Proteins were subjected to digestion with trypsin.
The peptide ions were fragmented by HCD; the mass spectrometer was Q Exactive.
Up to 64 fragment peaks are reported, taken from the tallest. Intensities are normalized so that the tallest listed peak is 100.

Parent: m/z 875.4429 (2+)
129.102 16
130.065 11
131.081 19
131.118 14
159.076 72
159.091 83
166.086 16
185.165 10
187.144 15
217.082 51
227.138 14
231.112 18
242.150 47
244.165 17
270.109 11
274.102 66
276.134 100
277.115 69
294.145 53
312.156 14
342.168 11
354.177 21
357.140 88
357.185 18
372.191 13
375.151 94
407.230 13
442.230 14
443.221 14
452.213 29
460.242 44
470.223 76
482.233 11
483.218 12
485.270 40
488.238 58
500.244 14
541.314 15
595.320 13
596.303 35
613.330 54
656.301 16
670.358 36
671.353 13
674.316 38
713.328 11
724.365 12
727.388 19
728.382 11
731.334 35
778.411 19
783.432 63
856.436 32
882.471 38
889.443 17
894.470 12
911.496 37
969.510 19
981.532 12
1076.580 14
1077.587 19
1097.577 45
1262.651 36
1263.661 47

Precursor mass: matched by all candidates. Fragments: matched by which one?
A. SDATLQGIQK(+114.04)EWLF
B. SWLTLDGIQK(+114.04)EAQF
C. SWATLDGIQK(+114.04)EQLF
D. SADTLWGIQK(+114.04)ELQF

D (SADTLWGIQK(+114.04)ELQF).

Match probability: 0.99
Ion assignments:
- 166.086: y1
- 294.145: y2
- 407.230: y3
- 778.411: y5
- 1076.580: y8
- 1262.651: y9
- 159.076: b2
- 274.102: b3
- 375.151: b4
- 488.238: b5
- 674.316: b6
- 731.334: b7
- 276.134: y2-H2O
- 277.115: y2-NH3
- 889.443: y6-NH3
- 357.140: b4-H2O
- 470.223: b5-H2O
- 656.301: b6-H2O
- 713.328: b7-H2O
- 131.081: a2
- 460.242: a5
- 217.082: internal-DT
- 242.150: internal-IQ
- 482.233: internal-QK(+114.04)E-H2O
- 485.270: internal-K(+114.04)EL
- 500.244: internal-QK(+114.04)E
- 613.330: internal-IQK(+114.04)E
- 159.091: Imm-W
- 1077.587: y8 isotope
- 1263.661: y9 isotope